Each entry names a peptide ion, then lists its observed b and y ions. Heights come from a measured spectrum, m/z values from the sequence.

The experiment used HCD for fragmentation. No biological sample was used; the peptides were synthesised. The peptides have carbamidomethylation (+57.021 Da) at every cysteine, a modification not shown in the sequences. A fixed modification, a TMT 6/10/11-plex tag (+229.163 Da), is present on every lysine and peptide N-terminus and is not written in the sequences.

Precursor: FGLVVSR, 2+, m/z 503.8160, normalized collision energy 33
175.119 [849] [y1] 262.151 [80] [y2]
361.219 [70] [y3] 377.239 [210] [b1]
434.260 [90] [b2] 460.288 [100] [y4]
547.344 [549] [b3] 573.372 [70] [y5]
630.393 [410] [y6] 646.413 [999] [b4]
745.481 [559] [b5] 832.513 [380] [b6]

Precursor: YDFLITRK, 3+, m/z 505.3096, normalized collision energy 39
266.692 [30] [y2++] 317.216 [50] [y3++]
373.758 [30] [y4++] 376.276 [390] [y1]
393.234 [90] [b1] 430.300 [30] [y5++]
503.834 [999] [y6++] 508.260 [809] [b2]
561.348 [150] [y7++] 569.827 [70] [b7++]
633.424 [30] [y3] 655.329 [500] [b3]
746.509 [20] [y4] 768.413 [320] [b4]
881.497 [60] [b5] 982.545 [10] [b6]

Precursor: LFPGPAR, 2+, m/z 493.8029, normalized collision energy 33
175.119 [929] [y1] 246.156 [10] [y2]
343.209 [40] [y3] 343.254 [669] [b1]
400.230 [60] [y4] 490.323 [999] [b2]
497.283 [639] [y5] 587.375 [30] [b3]
644.397 [749] [b4] 741.450 [20] [b5]
812.487 [200] [b6]

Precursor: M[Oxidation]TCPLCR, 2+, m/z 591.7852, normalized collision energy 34
175.119 [629] [y1] 273.147 [10] [y4++]
335.150 [60] [y2] 377.206 [80] [b1]
448.234 [20] [y3] 478.253 [40] [b2]
545.286 [260] [y4] 638.284 [270] [b3]
705.317 [999] [y5] 806.365 [460] [y6]
848.421 [130] [b5] 1008.451 [40] [b6]

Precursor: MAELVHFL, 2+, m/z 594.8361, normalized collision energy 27
279.170 [90] [y2] 416.229 [180] [y3]
455.755 [999] [b6++] 515.298 [70] [y4]
529.289 [420] [b7++] 561.290 [30] [b3]
674.374 [120] [b4] 773.443 [480] [b5]
910.502 [60] [b6]

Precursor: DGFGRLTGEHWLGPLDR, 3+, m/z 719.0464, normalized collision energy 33
175.119 [999] [y1] 290.146 [20] [y2]
345.197 [196] [b1] 381.708 [137] [b5++]
402.219 [59] [b2] 403.230 [20] [y3]
488.774 [20] [b7++] 497.267 [78] [y8++]
500.283 [137] [y4] 517.285 [39] [b8++]
549.287 [98] [b3] 557.304 [431] [y5]
581.806 [431] [b9++] 606.308 [78] [b4]
650.336 [646] [b10++] 670.388 [411] [y6]
743.375 [215] [b11++] 762.410 [20] [b5]
799.917 [118] [b12++] 828.428 [118] [b13++]
856.468 [353] [y7] 877.460 [39] [y15++]
905.971 [313] [y16++] 933.497 [39] [b15++]
991.010 [196] [b16++] 993.526 [215] [y8]
1122.569 [39] [y9] 1162.605 [98] [b9]
1179.591 [78] [y10] 1280.638 [98] [y11]
1299.664 [78] [b10] 1393.722 [78] [y12]

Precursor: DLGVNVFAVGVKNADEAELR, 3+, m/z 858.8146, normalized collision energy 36
175.119 [539] [y1] 288.203 [999] [y2]
345.197 [679] [b1] 417.246 [40] [y3]
458.281 [270] [b2] 488.283 [350] [y4]
515.303 [400] [b3] 614.371 [370] [b4]
617.325 [799] [y5] 637.849 [120] [y9++]
687.383 [90] [y10++] 715.894 [310] [y11++]
728.414 [769] [b5] 732.352 [80] [y6]
765.428 [170] [y12++] 800.946 [120] [y13++]
803.389 [100] [y7] 827.482 [579] [b6]
829.506 [180] [b12++] 874.481 [160] [y14++]
886.527 [90] [b13++] 917.432 [180] [y8]
922.046 [50] [b14++] 924.015 [60] [y15++]
974.551 [250] [b7] 979.559 [390] [b15++]
981.036 [150] [y16++] 1030.571 [70] [y17++]
1044.080 [140] [b16++] 1045.588 [300] [b8]
1059.081 [130] [y18++] 1079.599 [80] [b17++]
1115.623 [160] [y19++] 1144.120 [260] [b18++]
1200.662 [140] [b19++] 1201.678 [200] [b10]
1274.690 [160] [y9] 1300.746 [50] [b11]
1373.759 [50] [y10] 1430.780 [230] [y11]
1529.849 [70] [y12] 1600.886 [70] [y13]
1747.954 [50] [y14]